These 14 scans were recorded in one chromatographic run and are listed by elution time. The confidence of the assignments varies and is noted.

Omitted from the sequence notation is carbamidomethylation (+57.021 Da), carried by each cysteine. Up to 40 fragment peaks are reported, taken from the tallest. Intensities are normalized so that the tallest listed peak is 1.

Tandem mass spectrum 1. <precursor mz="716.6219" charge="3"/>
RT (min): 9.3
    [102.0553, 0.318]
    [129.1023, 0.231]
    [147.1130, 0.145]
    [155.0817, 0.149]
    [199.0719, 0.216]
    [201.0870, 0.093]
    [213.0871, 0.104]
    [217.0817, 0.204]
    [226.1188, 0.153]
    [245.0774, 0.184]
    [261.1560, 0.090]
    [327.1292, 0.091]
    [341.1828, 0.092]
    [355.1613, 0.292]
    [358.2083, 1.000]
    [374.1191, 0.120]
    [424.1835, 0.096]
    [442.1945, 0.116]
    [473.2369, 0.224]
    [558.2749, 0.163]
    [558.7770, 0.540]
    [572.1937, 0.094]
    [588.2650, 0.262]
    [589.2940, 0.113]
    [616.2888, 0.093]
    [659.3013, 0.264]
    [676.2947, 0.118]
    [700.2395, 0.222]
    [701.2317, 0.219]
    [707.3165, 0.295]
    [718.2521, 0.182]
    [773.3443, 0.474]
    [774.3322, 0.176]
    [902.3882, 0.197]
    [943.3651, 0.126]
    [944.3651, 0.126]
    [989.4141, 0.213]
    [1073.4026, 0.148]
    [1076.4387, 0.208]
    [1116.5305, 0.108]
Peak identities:
m/z 102.0553: imm(E)
m/z 129.1023: y1-H2O
m/z 147.1130: y1
m/z 155.0817: PG internal
m/z 201.0870: AE internal
m/z 213.0871: DP internal
m/z 217.0817: a2
m/z 226.1188: PGA internal
m/z 245.0774: b2
m/z 261.1560: y2
m/z 327.1292: DPN internal
m/z 341.1828: y3-NH3
m/z 355.1613: EPGA internal
m/z 358.2083: y3
m/z 374.1191: b3
m/z 442.1945: NTEP internal
m/z 473.2369: y4
m/z 588.2650: y5
m/z 659.3013: y6
m/z 700.2395: b6-H2O
m/z 701.2317: b6-NH3
m/z 718.2521: b6
m/z 773.3443: y7
m/z 902.3882: y8
m/z 943.3651: b9
m/z 944.3651: b9 M+1
m/z 989.4141: y9
m/z 1076.4387: y10
Top hit: N(+0.98)EENTEPGAESSENADDPNK [very high, 99%]
Mods: deamidation on N1 | Elemental formula: C83H126N24O43 | Bond coverage: 14 of 19 | Protein match: Matrin-3 (MATR3, P43243) | Taxon: Homo sapiens | Order not fixed by the main ion series: N1-E2, N4-E6, P7-A9

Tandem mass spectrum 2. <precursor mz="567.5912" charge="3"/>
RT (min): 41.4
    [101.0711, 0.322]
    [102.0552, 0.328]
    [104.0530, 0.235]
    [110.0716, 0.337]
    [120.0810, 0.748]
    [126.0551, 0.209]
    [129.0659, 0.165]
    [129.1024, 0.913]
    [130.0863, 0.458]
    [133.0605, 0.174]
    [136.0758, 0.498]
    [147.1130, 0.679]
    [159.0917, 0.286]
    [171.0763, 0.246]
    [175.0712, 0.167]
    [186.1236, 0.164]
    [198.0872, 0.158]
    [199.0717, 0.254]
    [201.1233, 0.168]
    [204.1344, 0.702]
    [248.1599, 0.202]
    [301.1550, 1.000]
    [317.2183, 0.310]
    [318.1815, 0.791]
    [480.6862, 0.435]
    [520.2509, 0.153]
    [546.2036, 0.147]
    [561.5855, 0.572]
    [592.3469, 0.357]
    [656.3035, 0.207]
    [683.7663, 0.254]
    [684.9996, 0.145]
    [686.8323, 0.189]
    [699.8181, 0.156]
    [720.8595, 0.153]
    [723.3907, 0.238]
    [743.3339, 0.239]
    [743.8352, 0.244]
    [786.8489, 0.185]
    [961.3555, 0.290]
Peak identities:
m/z 101.0711: a1
m/z 104.0530: imm(M)
m/z 120.0810: imm(F)
m/z 129.1024: y1-H2O
m/z 130.0863: y1-NH3
m/z 147.1130: y1
m/z 175.0712: SS internal
m/z 186.1236: y2-H2O
m/z 198.0872: b2-H2O
m/z 199.0717: b2-NH3
m/z 204.1344: y2
m/z 317.2183: y3
m/z 480.6862: b9-H2O++
m/z 546.2036: b10-H2O++
m/z 561.5855: precursor-H2O+++
m/z 592.3469: y5
m/z 656.3035: y11++
m/z 683.7663: b12-H2O++
m/z 699.8181: y12++
m/z 723.3907: y6
m/z 743.3339: y13++
m/z 743.8352: y13++ M+1
m/z 786.8489: y14++
m/z 961.3555: b9-NH3
Top hit: QSSSSRDDN(+0.98)MFQIGK [very high, 99%]
Mods: deamidation on N9 | Elemental formula: C68H109N21O28S | Bond coverage: 9 of 14 | Protein match: Activated RNA polymerase II transcriptional coactivator p15 (SUB1, P53999) | Taxon: Homo sapiens | Order not fixed by the main ion series: S5-N9, F11-Q12

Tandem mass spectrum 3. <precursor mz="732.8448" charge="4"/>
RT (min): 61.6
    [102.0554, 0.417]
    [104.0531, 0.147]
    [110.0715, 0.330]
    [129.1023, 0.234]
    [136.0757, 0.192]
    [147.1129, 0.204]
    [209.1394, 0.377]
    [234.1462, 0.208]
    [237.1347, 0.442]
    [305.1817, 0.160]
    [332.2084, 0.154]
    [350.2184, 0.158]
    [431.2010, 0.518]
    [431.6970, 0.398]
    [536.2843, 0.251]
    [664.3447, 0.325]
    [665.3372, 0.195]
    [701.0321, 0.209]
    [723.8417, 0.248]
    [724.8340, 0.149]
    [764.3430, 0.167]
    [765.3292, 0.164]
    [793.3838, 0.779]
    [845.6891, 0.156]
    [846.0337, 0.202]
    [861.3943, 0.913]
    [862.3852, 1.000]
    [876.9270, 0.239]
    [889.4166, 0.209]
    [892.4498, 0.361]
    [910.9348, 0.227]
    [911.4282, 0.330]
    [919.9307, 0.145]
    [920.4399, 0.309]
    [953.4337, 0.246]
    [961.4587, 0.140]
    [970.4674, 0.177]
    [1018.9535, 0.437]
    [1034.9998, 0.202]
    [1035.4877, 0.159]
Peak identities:
m/z 102.0554: imm(E)
m/z 104.0531: imm(M)
m/z 110.0715: imm(H)
m/z 129.1023: y1-H2O
m/z 147.1129: y1
m/z 209.1394: a2
m/z 234.1462: y2
m/z 237.1347: b2
m/z 305.1817: y3
m/z 332.2084: b3-H2O
m/z 350.2184: b3
m/z 431.2010: y8++
m/z 536.2843: b5
m/z 664.3447: b6
m/z 764.3430: y7
m/z 793.3838: b7
m/z 861.3943: y8
m/z 892.4498: b8
m/z 911.4282: b16-H2O++
m/z 920.4399: b16++
m/z 953.4337: y17++
m/z 961.4587: b17-NH3++
m/z 1018.9535: y18++
Top hit: HVIADQEVMETN(+0.98)RVESVEPSENEASK [high, 95%]
Mods: deamidation on N12 | Elemental formula: C120H194N34O49S | Bond coverage: 13 of 25 | Protein match: Pinin (PNN, Q9H307) | Taxon: Homo sapiens | Order not fixed by the main ion series: H1-V2, A4-D5, E10-S16, V17-E18, S20-E23

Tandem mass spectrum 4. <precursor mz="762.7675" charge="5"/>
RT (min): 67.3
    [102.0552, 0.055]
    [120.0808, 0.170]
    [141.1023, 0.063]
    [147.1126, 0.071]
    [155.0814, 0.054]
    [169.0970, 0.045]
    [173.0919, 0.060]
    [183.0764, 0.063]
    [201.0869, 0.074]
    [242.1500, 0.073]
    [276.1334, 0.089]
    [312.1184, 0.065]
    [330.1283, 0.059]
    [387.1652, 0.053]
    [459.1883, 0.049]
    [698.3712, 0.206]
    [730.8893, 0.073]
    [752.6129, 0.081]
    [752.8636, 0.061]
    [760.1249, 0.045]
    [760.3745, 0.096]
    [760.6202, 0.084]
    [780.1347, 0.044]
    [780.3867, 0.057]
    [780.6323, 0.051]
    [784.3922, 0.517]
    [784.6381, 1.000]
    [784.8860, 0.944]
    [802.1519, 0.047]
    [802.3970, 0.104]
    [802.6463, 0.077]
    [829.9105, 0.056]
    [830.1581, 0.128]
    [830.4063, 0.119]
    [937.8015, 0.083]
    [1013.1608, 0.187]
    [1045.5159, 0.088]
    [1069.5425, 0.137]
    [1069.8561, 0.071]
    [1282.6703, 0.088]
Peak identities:
m/z 102.0552: a1
m/z 120.0808: imm(F)
m/z 147.1126: y1
m/z 173.0919: a2
m/z 183.0764: b2-H2O
m/z 201.0869: b2
m/z 312.1184: b3-H2O
m/z 330.1283: b3
m/z 459.1883: b4-H2O
m/z 698.3712: y5
m/z 937.8015: y22+++
m/z 1013.1608: y24+++
m/z 1045.5159: y25+++
Top hit: EAEFQAPPEPIQQEVERREPEEHQVEEEHRK [low, 60%]; something unlisted [low, 40%]

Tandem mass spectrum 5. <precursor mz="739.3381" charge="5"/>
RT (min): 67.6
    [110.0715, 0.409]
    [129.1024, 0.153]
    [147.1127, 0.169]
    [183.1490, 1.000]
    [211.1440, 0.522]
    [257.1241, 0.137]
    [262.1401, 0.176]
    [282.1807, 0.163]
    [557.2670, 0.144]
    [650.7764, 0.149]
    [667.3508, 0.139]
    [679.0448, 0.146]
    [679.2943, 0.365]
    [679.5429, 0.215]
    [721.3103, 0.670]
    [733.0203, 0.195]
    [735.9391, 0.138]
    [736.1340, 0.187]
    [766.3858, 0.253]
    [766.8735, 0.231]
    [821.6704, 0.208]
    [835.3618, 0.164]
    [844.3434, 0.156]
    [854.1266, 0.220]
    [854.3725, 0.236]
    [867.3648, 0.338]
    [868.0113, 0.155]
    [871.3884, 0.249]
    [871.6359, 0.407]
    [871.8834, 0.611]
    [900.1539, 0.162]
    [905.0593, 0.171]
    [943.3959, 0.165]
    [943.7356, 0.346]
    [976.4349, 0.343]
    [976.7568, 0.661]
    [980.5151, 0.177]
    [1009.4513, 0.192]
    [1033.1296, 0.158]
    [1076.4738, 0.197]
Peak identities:
m/z 110.0715: imm(H)
m/z 129.1024: y1-H2O
m/z 147.1127: y1
m/z 183.1490: a2
m/z 211.1440: b2
m/z 257.1241: AGQ internal
m/z 262.1401: y2
m/z 282.1807: b3
m/z 557.2670: y5
m/z 667.3508: b7
m/z 721.3103: y19+++
m/z 735.9391: precursor-NH3^5
m/z 736.1340: precursor-NH3^5 M+1
m/z 766.3858: b15++
m/z 821.6704: y22+++
m/z 844.3434: y8
m/z 867.3648: y23+++
m/z 905.0593: y24+++
m/z 943.3959: y25+++
m/z 943.7356: y25+++ M+1
m/z 976.4349: y26+++
m/z 980.5151: b10
m/z 1009.4513: y27+++
m/z 1033.1296: y28+++
Top hit: PLAGQEAVVDLHADDSRISEDETERN(+0.98)GDDGTHDK [high, 90%]
Mods: deamidation on N26 | Elemental formula: C149H234N46O64 | Bond coverage: 14 of 33 | Protein match: Apoptotic chromatin condensation inducer in the nucleus (ACIN1, Q9UKV3) | Taxon: Homo sapiens | Order not fixed by the main ion series: P1-L2, G4-E6, A13-D15, S16-N26, G27-D29, G30-H32

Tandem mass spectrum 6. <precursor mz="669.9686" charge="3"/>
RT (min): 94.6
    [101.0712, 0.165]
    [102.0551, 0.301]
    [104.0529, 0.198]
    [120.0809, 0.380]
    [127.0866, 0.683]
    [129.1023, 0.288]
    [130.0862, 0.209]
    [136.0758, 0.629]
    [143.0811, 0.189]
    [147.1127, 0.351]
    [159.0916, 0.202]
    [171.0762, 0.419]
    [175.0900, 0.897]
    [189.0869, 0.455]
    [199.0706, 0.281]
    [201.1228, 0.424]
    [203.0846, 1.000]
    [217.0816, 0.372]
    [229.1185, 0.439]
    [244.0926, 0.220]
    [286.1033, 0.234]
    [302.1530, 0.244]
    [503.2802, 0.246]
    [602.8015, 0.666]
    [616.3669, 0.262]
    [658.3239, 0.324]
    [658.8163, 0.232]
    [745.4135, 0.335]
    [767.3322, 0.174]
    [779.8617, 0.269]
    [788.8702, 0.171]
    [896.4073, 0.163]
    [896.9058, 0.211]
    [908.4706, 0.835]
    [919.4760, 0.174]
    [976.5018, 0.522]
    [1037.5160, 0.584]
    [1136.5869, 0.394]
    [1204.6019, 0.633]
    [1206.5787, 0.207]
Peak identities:
m/z 101.0712: imm(Q)
m/z 102.0551: imm(E)
m/z 104.0529: imm(M)
m/z 129.1023: y1-H2O
m/z 130.0862: y1-NH3
m/z 147.1127: y1
m/z 159.0916: imm(W)
m/z 189.0869: a2
m/z 199.0706: b2-H2O
m/z 217.0816: b2
m/z 286.1033: b3-H2O
m/z 602.8015: y10++
m/z 658.3239: y11-NH3++
m/z 779.8617: y13-NH3++
m/z 896.4073: y15++
m/z 896.9058: y15++ M+1
m/z 919.4760: y7
m/z 976.5018: y8
m/z 1204.6019: y10
Top hit: N(+0.98)TSEQDQPMGGWEMIRK [high, 85%]; something unlisted [very low, 15%]
Mods: deamidation on N1 | Elemental formula: C83H130N24O30S2 | Bond coverage: 5 of 16 | Protein match: Lamin-B1 (LMNB1, P20700) | Taxon: Homo sapiens | Order not fixed by the main ion series: N1-T2, S3-Q7, P8-M9, G11-R16

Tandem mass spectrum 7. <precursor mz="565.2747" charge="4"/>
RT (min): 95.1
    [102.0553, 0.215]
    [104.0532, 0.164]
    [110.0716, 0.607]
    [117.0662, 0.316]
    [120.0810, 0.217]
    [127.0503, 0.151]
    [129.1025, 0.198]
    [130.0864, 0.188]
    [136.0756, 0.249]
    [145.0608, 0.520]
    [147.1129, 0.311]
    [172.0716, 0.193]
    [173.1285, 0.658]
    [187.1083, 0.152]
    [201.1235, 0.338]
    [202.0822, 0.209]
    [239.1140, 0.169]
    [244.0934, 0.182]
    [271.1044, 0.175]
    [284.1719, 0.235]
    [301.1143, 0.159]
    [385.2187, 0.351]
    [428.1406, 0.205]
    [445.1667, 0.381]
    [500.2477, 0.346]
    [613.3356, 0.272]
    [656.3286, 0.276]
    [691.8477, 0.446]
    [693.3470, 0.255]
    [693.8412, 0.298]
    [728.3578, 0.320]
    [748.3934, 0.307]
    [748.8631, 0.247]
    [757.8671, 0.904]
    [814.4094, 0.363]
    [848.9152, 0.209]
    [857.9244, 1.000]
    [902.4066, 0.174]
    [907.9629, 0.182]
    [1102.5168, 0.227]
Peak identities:
m/z 102.0553: imm(E)
m/z 104.0532: imm(M)
m/z 110.0716: imm(H)
m/z 117.0662: a2
m/z 127.0503: b2-H2O
m/z 129.1025: y1-H2O
m/z 130.0864: y1-NH3
m/z 145.0608: b2
m/z 147.1129: y1
m/z 172.0716: GN internal
m/z 173.1285: SI-CO internal
m/z 187.1083: VS internal
m/z 201.1235: SI internal
m/z 202.0822: b3
m/z 239.1140: TH internal
m/z 244.0934: NE internal
m/z 284.1719: y2
m/z 301.1143: GNE internal
m/z 385.2187: y3
m/z 428.1406: b5-NH3
m/z 445.1667: b5
m/z 500.2477: y4
m/z 613.3356: y5
m/z 693.3470: y12++
m/z 728.3578: y6
m/z 748.8631: y13-H2O++
m/z 757.8671: y13++
m/z 814.4094: y14++
m/z 848.9152: y15-H2O++
m/z 857.9244: y15++
Top hit: SGGNEVSIEERLGAMDIDTHK [very high, 99%]
Mods: none | Elemental formula: C92H152N28O36S | Bond coverage: 13 of 20 | Protein match: WD repeat-containing protein 43 (WDR43, Q15061) | Taxon: Homo sapiens | Order not fixed by the main ion series: S1-G2, N4-E5, E10-M15

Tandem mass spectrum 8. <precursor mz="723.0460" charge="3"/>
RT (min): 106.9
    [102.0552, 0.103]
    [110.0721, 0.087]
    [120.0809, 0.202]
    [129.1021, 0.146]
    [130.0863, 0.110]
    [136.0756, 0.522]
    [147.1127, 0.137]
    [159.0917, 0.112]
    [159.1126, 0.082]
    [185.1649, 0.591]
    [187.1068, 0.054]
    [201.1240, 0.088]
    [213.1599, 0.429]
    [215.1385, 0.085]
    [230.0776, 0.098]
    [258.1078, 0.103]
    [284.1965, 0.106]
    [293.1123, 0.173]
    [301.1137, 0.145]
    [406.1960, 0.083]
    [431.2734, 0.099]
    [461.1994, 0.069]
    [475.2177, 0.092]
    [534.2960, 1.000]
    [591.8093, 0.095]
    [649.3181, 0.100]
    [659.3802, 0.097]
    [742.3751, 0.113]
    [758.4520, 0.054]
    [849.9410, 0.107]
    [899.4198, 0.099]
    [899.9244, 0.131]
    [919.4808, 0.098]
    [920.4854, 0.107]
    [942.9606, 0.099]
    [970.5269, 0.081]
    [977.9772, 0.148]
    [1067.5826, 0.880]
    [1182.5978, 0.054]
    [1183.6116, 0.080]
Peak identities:
m/z 102.0552: imm(E)
m/z 129.1021: y1-H2O
m/z 130.0863: y1-NH3
m/z 147.1127: y1
m/z 159.1126: SV-CO internal
m/z 185.1649: a2
m/z 187.1068: SV internal
m/z 201.1240: LS internal
m/z 213.1599: b2
m/z 215.1385: TL internal
m/z 258.1078: AGE internal
m/z 284.1965: b3
m/z 431.2734: y3
m/z 534.2960: y9++
m/z 591.8093: y10++
m/z 649.3181: y11++
m/z 659.3802: y5
m/z 742.3751: y13++
m/z 758.4520: y6
m/z 970.5269: y8
m/z 977.9772: y18++
m/z 1067.5826: y9
m/z 1182.5978: y10
Top hit: VLAGETLSVN(+0.98)DPPDVLDRQK [very high, 99%]
Mods: deamidation on N10 | Elemental formula: C93H155N25O34 | Bond coverage: 11 of 19 | Protein match: Interleukin enhancer-binding factor 3 (ILF3, Q12906) | Taxon: Homo sapiens | Order not fixed by the main ion series: V1-L2, G4-L7, S8-V9, P13-D14, L16-D17, R18-Q19

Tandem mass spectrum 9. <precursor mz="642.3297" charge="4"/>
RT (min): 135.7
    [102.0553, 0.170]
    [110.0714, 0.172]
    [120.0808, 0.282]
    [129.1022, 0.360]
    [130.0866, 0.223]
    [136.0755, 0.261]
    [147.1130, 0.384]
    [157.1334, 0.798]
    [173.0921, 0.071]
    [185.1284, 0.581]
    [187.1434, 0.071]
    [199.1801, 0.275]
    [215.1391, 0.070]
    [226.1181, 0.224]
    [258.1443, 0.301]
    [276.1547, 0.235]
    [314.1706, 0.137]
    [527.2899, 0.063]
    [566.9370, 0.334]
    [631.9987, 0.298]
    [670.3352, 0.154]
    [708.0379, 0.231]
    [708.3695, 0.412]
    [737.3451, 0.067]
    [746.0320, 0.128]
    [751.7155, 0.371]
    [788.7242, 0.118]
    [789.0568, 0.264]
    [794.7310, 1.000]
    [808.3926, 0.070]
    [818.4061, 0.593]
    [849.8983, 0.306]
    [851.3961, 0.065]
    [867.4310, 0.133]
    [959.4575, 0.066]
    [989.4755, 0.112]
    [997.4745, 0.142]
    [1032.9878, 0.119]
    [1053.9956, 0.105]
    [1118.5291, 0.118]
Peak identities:
m/z 102.0553: imm(E)
m/z 110.0714: imm(H)
m/z 129.1022: y1-H2O
m/z 130.0866: y1-NH3
m/z 147.1130: y1
m/z 157.1334: a2
m/z 185.1284: b2
m/z 258.1443: y2-H2O
m/z 276.1547: y2
m/z 314.1706: b3
m/z 527.2899: y8++
m/z 631.9987: y15+++
m/z 670.3352: y16+++
m/z 708.0379: y17+++
m/z 708.3695: y17+++ M+1
m/z 751.7155: y18+++
m/z 794.7310: y19+++
m/z 818.4061: y20+++
Top hit: LAEMLDQRQAIEDELREHIEK [high, 90%]
Mods: none | Elemental formula: C108H180N32O38S | Bond coverage: 9 of 20 | Protein match: E3 ubiquitin-protein ligase BRE1A (RNF20, Q5VTR2) | Taxon: Homo sapiens | Order not fixed by the main ion series: Q7-D13, E14-I19

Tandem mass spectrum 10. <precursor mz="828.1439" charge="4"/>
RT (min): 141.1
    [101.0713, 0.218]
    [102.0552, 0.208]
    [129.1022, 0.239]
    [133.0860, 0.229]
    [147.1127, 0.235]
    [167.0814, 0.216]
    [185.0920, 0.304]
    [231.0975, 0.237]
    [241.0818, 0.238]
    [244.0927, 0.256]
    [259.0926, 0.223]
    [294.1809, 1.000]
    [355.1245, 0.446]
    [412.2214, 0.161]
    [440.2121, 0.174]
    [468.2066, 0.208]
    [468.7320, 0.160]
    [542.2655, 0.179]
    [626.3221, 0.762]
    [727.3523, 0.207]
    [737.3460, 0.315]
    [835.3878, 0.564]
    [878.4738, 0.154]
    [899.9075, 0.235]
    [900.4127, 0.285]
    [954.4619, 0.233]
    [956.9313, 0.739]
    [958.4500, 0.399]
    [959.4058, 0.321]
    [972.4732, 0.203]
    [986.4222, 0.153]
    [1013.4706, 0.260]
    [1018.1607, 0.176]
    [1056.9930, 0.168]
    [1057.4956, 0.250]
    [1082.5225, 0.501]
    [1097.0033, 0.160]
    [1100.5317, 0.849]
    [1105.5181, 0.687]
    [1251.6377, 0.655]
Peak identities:
m/z 101.0713: imm(Q)
m/z 102.0552: a1
m/z 129.1022: y1-H2O
m/z 147.1127: y1
m/z 167.0814: PS-H2O internal
m/z 185.0920: PS internal
m/z 231.0975: a2
m/z 241.0818: b2-H2O
m/z 244.0927: EN internal
m/z 259.0926: b2
m/z 294.1809: y2
m/z 355.1245: b3-H2O
m/z 412.2214: PSIN internal
m/z 468.2066: b4-H2O
m/z 626.3221: y10++
m/z 727.3523: y12++
m/z 737.3460: y19+++
m/z 835.3878: y14++
m/z 878.4738: y7
m/z 899.9075: y15++
m/z 900.4127: y15++ M+1
m/z 954.4619: b8-H2O
m/z 956.9313: y16++
m/z 972.4732: b8
m/z 1013.4706: y17++
m/z 1056.9930: y18++
m/z 1057.4956: y18++ M+1
m/z 1082.5225: b9-H2O
m/z 1097.0033: y19-NH3++
m/z 1100.5317: b9
m/z 1105.5181: y19++
m/z 1251.6377: y10
Top hit: EENLQRTTQPSINESESDPFEVVRDDFK [high, 90%]
Mods: none | Elemental formula: C140H217N39O54 | Bond coverage: 13 of 27 | Protein match: Nucleolar protein 8 (NOL8, Q76FK4) | Taxon: Homo sapiens | Order not fixed by the main ion series: N3-T8, S15-E16, S17-D18, P19-E21, V22-D26

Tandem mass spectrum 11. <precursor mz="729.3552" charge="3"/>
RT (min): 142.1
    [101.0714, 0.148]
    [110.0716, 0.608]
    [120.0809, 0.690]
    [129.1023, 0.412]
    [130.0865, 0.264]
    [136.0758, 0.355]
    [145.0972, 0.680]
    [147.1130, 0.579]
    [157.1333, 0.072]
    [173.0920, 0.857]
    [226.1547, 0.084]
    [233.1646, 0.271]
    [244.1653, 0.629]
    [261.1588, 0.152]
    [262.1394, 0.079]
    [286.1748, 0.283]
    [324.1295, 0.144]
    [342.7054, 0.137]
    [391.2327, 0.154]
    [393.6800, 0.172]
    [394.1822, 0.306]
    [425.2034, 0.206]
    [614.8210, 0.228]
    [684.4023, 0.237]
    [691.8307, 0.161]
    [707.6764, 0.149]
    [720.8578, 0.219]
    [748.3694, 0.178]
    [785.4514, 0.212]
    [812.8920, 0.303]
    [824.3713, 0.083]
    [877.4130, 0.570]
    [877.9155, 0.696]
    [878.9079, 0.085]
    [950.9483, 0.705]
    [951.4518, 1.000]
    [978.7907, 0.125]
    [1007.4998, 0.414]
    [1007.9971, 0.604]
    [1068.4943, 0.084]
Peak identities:
m/z 101.0714: imm(Q)
m/z 120.0809: imm(F)
m/z 129.1023: y1-H2O
m/z 130.0865: y1-NH3
m/z 136.0758: imm(Y)
m/z 145.0972: a2
m/z 147.1130: y1
m/z 173.0920: b2
m/z 233.1646: LF-CO internal
m/z 261.1588: LF internal
m/z 262.1394: y2
m/z 286.1748: b3
m/z 425.2034: y3
m/z 691.8307: y12++
m/z 748.3694: y13++
m/z 812.8920: y14++
m/z 877.4130: y15++
m/z 877.9155: y15++ M+1
m/z 950.9483: y16++
m/z 951.4518: y16++ M+1
m/z 1007.4998: y17++
m/z 1007.9971: y17++ M+1
Top hit: TALFEEISRSGELAQEYDK [high, 90%]
Mods: none | Elemental formula: C95H148N24O35 | Bond coverage: 9 of 18 | Protein match: Structural maintenance of chromosomes protein 1A (SMC1A, Q14683) | Taxon: Homo sapiens | Order not fixed by the main ion series: T1-A2, S8-E16

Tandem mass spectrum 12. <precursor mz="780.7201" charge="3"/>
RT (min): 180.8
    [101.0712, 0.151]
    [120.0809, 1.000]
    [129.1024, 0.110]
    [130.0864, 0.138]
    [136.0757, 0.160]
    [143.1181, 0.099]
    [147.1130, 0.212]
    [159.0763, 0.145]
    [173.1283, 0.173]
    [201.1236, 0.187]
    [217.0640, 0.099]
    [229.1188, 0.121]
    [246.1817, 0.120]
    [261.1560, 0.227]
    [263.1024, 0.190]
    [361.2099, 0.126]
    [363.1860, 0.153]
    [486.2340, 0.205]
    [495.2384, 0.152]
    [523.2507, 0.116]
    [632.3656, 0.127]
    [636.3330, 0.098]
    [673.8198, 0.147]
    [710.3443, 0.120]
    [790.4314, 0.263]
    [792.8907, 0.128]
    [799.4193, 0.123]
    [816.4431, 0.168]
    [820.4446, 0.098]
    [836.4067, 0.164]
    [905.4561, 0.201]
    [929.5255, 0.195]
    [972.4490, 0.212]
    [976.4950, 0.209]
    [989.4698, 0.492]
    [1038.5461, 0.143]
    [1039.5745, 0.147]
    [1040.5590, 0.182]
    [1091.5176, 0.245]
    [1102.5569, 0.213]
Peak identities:
m/z 101.0712: a1
m/z 120.0809: imm(F)
m/z 129.1024: y1-H2O
m/z 130.0864: y1-NH3
m/z 147.1130: y1
m/z 159.0763: GT internal
m/z 201.1236: DL-CO internal
m/z 229.1188: DL internal
m/z 246.1817: y2
m/z 263.1024: FD internal
m/z 361.2099: y3
m/z 486.2340: b8-H2O++
m/z 495.2384: b8++
m/z 632.3656: y6
m/z 673.8198: b11-H2O++
m/z 710.3443: b6-NH3
m/z 790.4314: y8
m/z 905.4561: y9
m/z 972.4490: b8-NH3
m/z 976.4950: y10
m/z 989.4698: b8
m/z 1091.5176: y11
m/z 1102.5569: b9
Top hit: QEIREAFDLFDADGTGTIDVK [very high, 99%]
Mods: none | Elemental formula: C102H158N26O37 | Bond coverage: 10 of 20 | Protein match: Centrin-2 (CETN2, P41208) | Taxon: Homo sapiens | Order not fixed by the main ion series: Q1-D8, G14-T15, G16-I18

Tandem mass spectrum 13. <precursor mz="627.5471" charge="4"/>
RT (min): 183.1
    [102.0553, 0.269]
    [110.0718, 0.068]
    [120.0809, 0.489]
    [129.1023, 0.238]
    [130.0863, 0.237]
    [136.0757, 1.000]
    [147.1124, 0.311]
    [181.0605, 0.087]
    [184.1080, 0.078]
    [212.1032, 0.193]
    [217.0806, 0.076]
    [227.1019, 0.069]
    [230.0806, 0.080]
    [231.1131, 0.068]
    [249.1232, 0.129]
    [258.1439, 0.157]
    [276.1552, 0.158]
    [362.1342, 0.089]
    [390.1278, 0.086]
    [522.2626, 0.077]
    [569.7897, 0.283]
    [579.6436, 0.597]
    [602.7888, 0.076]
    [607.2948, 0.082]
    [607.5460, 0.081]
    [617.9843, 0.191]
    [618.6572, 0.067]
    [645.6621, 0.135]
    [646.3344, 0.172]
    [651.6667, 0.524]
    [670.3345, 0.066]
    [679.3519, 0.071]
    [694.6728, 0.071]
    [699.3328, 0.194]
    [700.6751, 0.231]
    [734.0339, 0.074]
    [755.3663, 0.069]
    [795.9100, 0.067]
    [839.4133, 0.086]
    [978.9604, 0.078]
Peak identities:
m/z 102.0553: a1
m/z 120.0809: imm(F)
m/z 129.1023: y1-H2O
m/z 130.0863: y1-NH3
m/z 136.0757: imm(Y)
m/z 147.1124: y1
m/z 217.0806: a2
m/z 231.1131: TF-H2O internal
m/z 249.1232: TF internal
m/z 258.1439: y2-H2O
m/z 276.1552: y2
m/z 390.1278: b3-H2O
m/z 569.7897: y9++
m/z 579.6436: y14+++
m/z 617.9843: y15+++
m/z 651.6667: y16+++
m/z 700.6751: y17+++
m/z 978.9604: b16-NH3++
Top hit: EDYM(+15.99)TDLRTLDTFLRSEEEK [high, 90%]
Mods: oxidation on M4 | Elemental formula: C106H167N27O41S | Bond coverage: 7 of 19 | Protein match: Transmembrane protein 209 (TMEM209, Q96SK2) | Taxon: Homo sapiens | Order not fixed by the main ion series: E1-Y3, L7-D11, T12-E18

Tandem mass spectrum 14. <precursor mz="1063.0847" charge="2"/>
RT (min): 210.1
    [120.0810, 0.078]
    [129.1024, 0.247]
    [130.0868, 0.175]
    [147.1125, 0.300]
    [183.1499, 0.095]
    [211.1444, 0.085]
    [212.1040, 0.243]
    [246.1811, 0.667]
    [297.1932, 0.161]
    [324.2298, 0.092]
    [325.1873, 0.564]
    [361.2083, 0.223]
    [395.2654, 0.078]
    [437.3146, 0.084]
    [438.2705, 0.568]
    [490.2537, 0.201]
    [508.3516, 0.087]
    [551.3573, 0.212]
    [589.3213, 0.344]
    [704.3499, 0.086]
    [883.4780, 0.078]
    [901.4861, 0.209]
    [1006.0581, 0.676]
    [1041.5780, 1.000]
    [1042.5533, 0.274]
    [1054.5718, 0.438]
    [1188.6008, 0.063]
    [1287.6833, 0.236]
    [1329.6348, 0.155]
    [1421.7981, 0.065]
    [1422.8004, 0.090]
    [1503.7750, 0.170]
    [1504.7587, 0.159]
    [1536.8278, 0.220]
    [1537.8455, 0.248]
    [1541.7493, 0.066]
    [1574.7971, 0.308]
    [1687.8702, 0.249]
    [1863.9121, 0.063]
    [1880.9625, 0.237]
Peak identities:
m/z 129.1024: y1-H2O
m/z 130.0868: y1-NH3
m/z 147.1125: y1
m/z 183.1499: PI-CO internal
m/z 211.1444: PI internal
m/z 212.1040: b2
m/z 246.1811: y2
m/z 297.1932: a3
m/z 324.2298: PIL internal
m/z 325.1873: b3
m/z 361.2083: y3
m/z 437.3146: PILI internal
m/z 438.2705: b4
m/z 490.2537: y4
m/z 508.3516: PILIA internal
m/z 551.3573: b5
m/z 589.3213: y5
m/z 704.3499: y6
m/z 1006.0581: y19++
m/z 1054.5718: precursor-NH3++
m/z 1188.6008: y11
m/z 1287.6833: y12
m/z 1421.7981: b14
m/z 1422.8004: b14 M+1
m/z 1503.7750: y14
m/z 1536.8278: b15
m/z 1574.7971: y15
m/z 1687.8702: y16
Top hit: (+43.01)-APILIATDVASRGLDVEDVK [very high, 99%]
Mods: carbamylation on the N-terminus | Elemental formula: C92H157N25O32 | Bond coverage: 14 of 19 | Order not fixed by the main ion series: T7-D8, A10-L14

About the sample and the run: The sample comes from Homo sapiens. Sample details: method: Q Exactive, LC-MS/MS. The proteins were cleaved with trypsin. Which fragmentation method? HCD.